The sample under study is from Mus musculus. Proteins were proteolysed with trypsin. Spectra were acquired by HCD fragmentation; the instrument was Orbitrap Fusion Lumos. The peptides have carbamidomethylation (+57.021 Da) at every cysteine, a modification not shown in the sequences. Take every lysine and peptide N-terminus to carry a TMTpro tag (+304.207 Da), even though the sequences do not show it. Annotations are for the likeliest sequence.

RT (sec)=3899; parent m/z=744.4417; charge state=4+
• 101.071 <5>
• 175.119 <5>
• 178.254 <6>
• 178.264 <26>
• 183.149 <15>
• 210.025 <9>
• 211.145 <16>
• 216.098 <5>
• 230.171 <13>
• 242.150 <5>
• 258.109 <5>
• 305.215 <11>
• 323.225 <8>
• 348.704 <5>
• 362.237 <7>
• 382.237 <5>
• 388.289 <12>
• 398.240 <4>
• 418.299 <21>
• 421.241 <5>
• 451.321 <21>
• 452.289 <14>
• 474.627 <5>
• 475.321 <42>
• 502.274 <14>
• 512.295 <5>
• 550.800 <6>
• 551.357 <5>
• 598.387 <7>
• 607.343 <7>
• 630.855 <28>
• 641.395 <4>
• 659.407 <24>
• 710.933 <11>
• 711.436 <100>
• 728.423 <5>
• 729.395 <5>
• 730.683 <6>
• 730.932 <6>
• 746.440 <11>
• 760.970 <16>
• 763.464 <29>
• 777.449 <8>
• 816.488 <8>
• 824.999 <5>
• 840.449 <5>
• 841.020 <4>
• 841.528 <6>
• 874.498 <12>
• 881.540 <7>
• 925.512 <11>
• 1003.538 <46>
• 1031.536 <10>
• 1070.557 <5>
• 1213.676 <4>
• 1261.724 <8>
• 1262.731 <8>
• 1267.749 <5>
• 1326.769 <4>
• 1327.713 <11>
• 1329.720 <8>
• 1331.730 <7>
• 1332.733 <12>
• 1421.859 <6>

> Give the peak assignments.
451.321 y1 +K
763.464 y4 +PSQ
382.237 y4^2+
598.387 y5^2+ +K
1421.859 y7 +PE
711.436 y7^2+
474.627 y7^3+
760.970 y8^2+ +V
824.999 y9^2+ +Q
881.540 y10^2+ +L
362.237 b1 +G
475.321 b2 +L
659.407 b4 +PS
746.440 b5 +S
874.498 b6 +Q
1003.538 b7 +E
1213.676 b9 +PL
1326.769 b10 +L
1262.731 b18^2+
816.488 y9-NH3^2+
641.395 b4-H2O
728.423 b5-H2O
183.149 int. LP-CO
211.145 int. LP
216.098 int. SQ
242.150 int. LQ
258.109 int. QE
452.289 int. PLLQ
551.357 int. PLLQV
101.071 Imm-Q
305.215 tag ion

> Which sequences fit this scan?
GLPSSQEPLLQVPEKPSQK
Confidence: confident

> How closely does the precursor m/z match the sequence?
The deviation from the calculated m/z of 744.4403 is +1.9 ppm.

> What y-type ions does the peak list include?
y1, y4, y5, y7, y8, y9 and y10.

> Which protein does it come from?
Transforming acidic coiled-coil-containing protein 2 (Tacc2, Q9JJG0), residues 800 to 818.